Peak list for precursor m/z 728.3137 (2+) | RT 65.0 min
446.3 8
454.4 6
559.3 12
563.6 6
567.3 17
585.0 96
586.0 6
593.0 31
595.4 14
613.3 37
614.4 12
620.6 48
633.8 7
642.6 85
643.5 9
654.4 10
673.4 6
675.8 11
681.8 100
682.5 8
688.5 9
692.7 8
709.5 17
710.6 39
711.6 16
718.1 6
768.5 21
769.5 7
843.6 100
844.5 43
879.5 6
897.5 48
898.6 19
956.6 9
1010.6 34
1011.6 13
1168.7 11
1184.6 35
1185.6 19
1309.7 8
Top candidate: TAVC[Propionamide]IENSC[Carbamidomethyl]MEK
Match probability: 0.90
Next best: none close
Modified residues: propionamide on C4 and carbamidomethylation on C9
Elemental formula: C57H98N16O22S3
Share of listed intensity explained: 38%
Backbone bonds with an ion: 8 of 11
Protein's organism: Homo sapiens
Neutral mass: 1454.613 Da
Explained peaks: b4 at 446.3 | b5 at 559.3 | y4 at 567.3 | y9²⁺ at 593.0 | y10²⁺ at 642.6 | y5 at 654.4 | b6 at 688.5 | y6 at 768.5 | y6 isotope at 769.5 | y7-H2O at 879.5 | y7 at 897.5 | y7 isotope at 898.6 | y8 at 1010.6 | y8 isotope at 1011.6 | y9 at 1184.6 | y9 isotope at 1185.6 | b11 at 1309.7

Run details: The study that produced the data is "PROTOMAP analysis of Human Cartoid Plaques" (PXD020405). The biological material was derived from Homo sapiens. Recorded for this sample: material: carotid atherosclerotic plaque tissue; clinical group: carotid atherosclerosis; method: SDS-PAGE in-gel tryptic digest, label-free LC-MS/MS; fraction: gel band 7. Digestion enzyme: trypsin. Tandem mass spectra were obtained by CID. Expect fragment mass errors of up to 0.5 m/z.